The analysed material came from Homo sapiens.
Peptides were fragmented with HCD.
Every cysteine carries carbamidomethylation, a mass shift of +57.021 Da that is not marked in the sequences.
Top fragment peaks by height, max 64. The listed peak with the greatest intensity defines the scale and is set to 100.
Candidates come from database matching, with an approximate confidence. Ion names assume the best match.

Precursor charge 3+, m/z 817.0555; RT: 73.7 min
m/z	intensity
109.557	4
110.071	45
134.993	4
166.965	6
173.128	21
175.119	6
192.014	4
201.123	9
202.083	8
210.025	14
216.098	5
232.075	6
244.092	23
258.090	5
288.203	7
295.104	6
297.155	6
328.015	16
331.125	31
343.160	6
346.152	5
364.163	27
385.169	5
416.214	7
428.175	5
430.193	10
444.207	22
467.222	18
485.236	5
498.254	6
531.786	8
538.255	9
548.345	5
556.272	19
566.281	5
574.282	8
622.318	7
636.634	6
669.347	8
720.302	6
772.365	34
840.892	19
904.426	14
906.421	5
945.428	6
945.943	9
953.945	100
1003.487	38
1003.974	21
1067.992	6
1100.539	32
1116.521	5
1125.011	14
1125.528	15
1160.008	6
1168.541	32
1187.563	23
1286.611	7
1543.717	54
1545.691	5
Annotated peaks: [(110.07, "imm H"), (173.13, "a2"), (175.12, "y1"), (201.12, "b2"), (202.08, "internal SN"), (216.10, "internal NE-CO"), (244.09, "internal NE"), (258.09, "internal PC"), (297.16, "b3-H2O"), (331.13, "internal SNE"), (343.16, "internal NEV"), (416.21, "a4"), (430.19, "internal SNEV"), (444.21, "b4"), (467.22, "y3"), (566.28, "y4"), (622.32, "b6-H2O"), (772.37, "y13++"), (840.89, "y14++"), (904.43, "y7"), (906.42, "b8"), (945.43, "y16-NH3++"), (953.95, "y16++"), (1003.49, "b9"), (1067.99, "y18++"), (1100.54, "y9"), (1116.52, "y19-NH3++"), (1125.01, "y19++"), (1160.01, "y20-NH3++"), (1168.54, "y20++"), (1187.56, "y10"), (1543.72, "y13")]
What it could be:
- ISNEVPEHPCVSPVSNHVYER, 99%
Elemental formula: C105H161N31O35S
Bond coverage: 14 of 20
Organism: Homo sapiens
Observed mass: 2448.145 Da